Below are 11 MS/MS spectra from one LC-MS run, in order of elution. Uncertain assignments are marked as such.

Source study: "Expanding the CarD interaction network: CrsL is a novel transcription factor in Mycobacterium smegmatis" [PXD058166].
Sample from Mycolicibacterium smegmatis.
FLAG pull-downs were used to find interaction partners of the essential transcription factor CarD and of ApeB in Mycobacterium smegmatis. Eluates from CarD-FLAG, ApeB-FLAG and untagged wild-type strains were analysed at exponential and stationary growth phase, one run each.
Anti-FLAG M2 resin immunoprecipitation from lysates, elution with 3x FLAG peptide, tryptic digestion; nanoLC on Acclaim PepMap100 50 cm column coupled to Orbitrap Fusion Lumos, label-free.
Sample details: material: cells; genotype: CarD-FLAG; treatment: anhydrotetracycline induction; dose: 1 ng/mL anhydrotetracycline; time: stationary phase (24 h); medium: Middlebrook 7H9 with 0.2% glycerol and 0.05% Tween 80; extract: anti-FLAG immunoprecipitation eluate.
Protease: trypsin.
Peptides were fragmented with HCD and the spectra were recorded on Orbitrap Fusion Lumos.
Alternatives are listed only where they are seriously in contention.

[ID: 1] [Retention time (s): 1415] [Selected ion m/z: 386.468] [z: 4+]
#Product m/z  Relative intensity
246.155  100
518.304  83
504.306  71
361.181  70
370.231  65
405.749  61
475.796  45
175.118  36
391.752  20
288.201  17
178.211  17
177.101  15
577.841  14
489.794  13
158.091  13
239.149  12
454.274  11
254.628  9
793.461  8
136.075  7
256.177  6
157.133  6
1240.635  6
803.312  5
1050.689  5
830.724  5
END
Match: VRDIVRAPAGFDAR, confident, 99%
Theoretical neutral mass: 1541.8427 Da
Identified fragments: y1-NH3 (158.091), y1 (175.118), b3-H2O++ (177.101), b2-NH3 (239.149), y2 (246.155), y4++ (254.628), b2 (256.177), y3 (361.181), b6++ (370.231), b7++ (405.749), b8++ (454.274), b9++ (489.794), b10++ (518.304), b7-NH3 (793.461)

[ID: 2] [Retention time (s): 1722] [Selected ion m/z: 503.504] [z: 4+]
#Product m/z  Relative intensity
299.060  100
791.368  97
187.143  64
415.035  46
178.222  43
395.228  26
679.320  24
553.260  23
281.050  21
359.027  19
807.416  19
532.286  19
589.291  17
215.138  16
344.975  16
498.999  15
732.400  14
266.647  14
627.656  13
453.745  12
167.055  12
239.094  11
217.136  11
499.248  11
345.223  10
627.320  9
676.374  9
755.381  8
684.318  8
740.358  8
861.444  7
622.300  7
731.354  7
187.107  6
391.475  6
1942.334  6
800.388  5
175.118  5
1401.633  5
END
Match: MIRYDKVDEESLHFTK, confident, 99%
Theoretical neutral mass: 2009.9881 Da
Identified fragments: a2 (217.136), y4++ (266.647), y3 (395.228), b7++ (453.745), prec-H2O++++ (498.999), prec-NH3++++ (499.248), y4 (532.286), y9++ (553.260), b15+++ (622.300), y15+++ (627.320), y15+++ isotope (627.656), b5 (679.320), b12-H2O++ (731.354), y6 (732.400), b12++ (740.358), b6 (807.416), y7 (861.444)

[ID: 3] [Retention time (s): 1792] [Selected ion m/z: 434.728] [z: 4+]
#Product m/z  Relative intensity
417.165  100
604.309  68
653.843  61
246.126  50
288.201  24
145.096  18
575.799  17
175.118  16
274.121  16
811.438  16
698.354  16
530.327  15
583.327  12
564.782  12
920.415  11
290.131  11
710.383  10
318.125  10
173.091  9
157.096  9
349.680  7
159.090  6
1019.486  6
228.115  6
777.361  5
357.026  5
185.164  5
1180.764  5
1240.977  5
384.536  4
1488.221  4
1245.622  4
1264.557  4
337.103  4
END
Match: GVC[Carbamidomethyl]LVGPHRDDLELR, confident, 99%
Theoretical neutral mass: 1734.8835 Da
Identified fragments: b2 (157.096), y1 (175.118), y2 (288.201), y4 (530.327), y9++ (575.799), y10++ (604.309), y11++ (653.843), y12++ (710.383)

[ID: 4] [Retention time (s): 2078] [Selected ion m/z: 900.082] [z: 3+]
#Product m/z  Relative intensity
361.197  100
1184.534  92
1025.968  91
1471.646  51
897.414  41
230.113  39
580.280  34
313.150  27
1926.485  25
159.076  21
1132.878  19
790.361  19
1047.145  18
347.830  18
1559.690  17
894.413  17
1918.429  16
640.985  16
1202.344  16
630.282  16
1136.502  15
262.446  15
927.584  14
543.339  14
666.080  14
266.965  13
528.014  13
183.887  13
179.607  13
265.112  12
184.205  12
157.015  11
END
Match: TGATPGYPGGRPDPYQQTSQYDWR, fairly confident, 90%
Theoretical neutral mass: 2697.2208 Da
Identified fragments: b2 (159.076), b3 (230.113), b4-H2O (313.150), y2 (361.197), internal-PGGRPD (580.280), b7-H2O (630.282), y17++ (1025.968), y20++ (1184.534), y11 (1471.646)

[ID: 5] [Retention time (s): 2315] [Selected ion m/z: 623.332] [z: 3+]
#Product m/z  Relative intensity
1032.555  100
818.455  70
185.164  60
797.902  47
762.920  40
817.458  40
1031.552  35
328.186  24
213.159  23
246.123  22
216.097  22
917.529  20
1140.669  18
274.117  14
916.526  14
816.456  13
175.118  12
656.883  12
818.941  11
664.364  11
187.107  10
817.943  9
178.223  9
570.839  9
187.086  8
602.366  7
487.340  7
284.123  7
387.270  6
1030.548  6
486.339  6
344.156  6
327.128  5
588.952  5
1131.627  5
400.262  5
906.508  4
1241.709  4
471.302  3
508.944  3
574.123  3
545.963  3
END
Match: SQQPDATPAQIVSRLEK, fairly confident, 90%
Theoretical neutral mass: 1866.9799 Da
Identified fragments: b2 (216.097), b3-NH3 (327.128), b3 (344.156), y10++ (570.839), y12++ (656.883), y14++ (762.920), y15-H2O++ (817.943), y10 (1140.669), y11 (1241.709)
Another precursor seems to contribute: LVDVSQDVIVR (2+, m/z 621.85): y1 (175.118), b2 (213.159), b3 (328.186), y3 (387.270), y4 (486.339), y7 (816.456), y9 (1030.548)

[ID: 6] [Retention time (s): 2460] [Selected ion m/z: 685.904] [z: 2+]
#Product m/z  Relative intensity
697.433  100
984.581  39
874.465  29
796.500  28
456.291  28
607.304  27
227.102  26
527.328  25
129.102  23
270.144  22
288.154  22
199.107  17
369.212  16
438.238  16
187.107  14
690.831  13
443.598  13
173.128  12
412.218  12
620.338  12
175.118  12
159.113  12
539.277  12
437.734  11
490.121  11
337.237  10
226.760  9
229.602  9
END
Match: SVTVSTVGLAPAIR, confident, 99%
Theoretical neutral mass: 1369.7929 Da
Identified fragments: a2 (159.113), y1 (175.118), b2 (187.107), b3-H2O (270.144), b3 (288.154), b4-H2O (369.212), y4 (456.291), y5 (527.328), y7 (697.433), y8 (796.500), y10 (984.581)

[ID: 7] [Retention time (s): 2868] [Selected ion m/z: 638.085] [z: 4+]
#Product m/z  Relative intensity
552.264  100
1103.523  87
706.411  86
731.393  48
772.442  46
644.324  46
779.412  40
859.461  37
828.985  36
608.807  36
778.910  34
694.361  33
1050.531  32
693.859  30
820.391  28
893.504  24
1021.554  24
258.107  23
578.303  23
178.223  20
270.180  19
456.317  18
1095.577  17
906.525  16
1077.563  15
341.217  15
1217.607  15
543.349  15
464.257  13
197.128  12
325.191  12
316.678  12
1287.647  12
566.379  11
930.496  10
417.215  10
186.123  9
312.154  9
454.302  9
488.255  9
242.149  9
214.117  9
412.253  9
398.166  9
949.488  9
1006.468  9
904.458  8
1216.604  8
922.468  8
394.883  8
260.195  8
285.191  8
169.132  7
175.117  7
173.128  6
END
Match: GGHLVNVSSAAGLVALPWHGAYSASK, fairly confident, 90%
Theoretical neutral mass: 2548.3187 Da
Identified fragments: internal-VN-CO (186.123), internal-VN (214.117), internal-AGL (242.149), internal-GLV (270.180), internal-AGLV (341.217), b9-H2O++ (417.215), b5 (464.257), b11-H2O++ (488.255), y10++ (552.264), b6 (578.303), y11++ (608.807), y12++ (644.324), y13++ (693.859), y13++ isotope (694.361), y15++ (778.910), y15++ isotope (779.412), y8 (820.391), b10-H2O (904.458), b10 (922.468), y9 (1006.468), b12 (1050.531), y10 (1103.523), y11 (1216.604), y12 (1287.647)

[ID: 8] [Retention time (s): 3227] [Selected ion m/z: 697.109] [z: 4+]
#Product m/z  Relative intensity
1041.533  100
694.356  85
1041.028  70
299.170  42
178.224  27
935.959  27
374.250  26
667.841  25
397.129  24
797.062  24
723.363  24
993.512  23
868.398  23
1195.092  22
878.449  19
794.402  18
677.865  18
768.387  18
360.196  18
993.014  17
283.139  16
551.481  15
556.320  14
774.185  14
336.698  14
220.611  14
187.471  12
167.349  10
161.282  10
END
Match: LGQVSGYPLDVTDRESFATFLDKAR, tentative, 60%; or other, tentative, 40%
Identified fragments: b3 (299.170), y3 (374.250), y18+++ (694.356), y15++ (878.449), y16++ (935.959), y18++ (1041.028), y18++ isotope (1041.533)

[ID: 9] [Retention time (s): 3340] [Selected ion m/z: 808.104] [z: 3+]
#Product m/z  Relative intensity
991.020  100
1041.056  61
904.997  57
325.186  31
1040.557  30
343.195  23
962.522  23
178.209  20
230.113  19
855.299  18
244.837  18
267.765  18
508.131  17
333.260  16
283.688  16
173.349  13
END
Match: GATLVGDGPLTRPALDLLTSQGNR, tentative, 60%; or other, tentative, 40%
Identified fragments: b3 (230.113), b4-H2O (325.186), b4 (343.195), y17++ (904.997), y18++ (962.522), y19++ (991.020), y20++ (1040.557), y20++ isotope (1041.056)

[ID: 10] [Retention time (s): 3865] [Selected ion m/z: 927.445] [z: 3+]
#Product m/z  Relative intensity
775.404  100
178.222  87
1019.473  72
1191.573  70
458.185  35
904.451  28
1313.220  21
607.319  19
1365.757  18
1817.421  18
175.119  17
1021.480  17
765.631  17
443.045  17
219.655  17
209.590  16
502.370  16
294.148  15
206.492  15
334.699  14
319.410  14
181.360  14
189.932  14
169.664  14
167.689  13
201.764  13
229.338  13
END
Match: DSVWQHPDLLPSASDLDEPAGFIDR, fairly confident, 90%
Theoretical neutral mass: 2779.3089 Da
Identified fragments: y1 (175.119), internal-PSASD (458.185), y5 (607.319), y7 (775.404), y8 (904.451), y9 (1019.473), b10 (1191.573)

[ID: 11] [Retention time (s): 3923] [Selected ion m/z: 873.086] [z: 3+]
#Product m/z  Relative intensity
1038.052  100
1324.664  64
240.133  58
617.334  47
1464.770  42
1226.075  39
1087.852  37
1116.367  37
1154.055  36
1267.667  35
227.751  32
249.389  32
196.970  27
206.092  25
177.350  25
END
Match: APAAAEDAYAAYQWALEHAGGLGASR, tentative, 60%; or other, tentative, 40%
Identified fragments: b3 (240.133), y7 (617.334), y22++ (1154.055), y13 (1324.664)